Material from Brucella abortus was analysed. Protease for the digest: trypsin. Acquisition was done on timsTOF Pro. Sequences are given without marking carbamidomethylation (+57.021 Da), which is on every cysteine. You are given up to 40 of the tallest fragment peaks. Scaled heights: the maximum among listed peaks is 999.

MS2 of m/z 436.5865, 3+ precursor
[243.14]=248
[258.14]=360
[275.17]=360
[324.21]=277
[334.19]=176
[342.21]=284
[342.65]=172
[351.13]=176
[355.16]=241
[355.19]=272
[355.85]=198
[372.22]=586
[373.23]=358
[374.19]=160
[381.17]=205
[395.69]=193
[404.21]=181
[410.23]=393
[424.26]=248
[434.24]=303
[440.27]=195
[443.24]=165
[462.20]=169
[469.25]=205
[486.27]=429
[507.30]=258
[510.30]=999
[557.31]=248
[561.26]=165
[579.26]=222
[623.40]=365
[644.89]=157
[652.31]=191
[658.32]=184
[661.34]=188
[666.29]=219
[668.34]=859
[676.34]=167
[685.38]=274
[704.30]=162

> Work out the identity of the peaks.
b5 (510.30), y6-NH3 (668.34), y3 (372.22), y4 (486.27), b6 (623.40), y2-NH3 (258.14), y2 (275.17), b3 (342.21), b3-H2O (324.21), y3-NH3 (355.19), b2 (243.14), y5 (557.31), y4-NH3 (469.25)

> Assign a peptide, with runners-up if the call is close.
- NKVPALQANPQK: high

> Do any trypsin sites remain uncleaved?
1 found, after K2.

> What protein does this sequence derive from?
Small ribosomal subunit protein uS12 (rpsL, Q57CQ3), residues 19 to 30.

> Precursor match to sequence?
The calculated value is m/z 436.5859, and the resulting error is +1.5 ppm.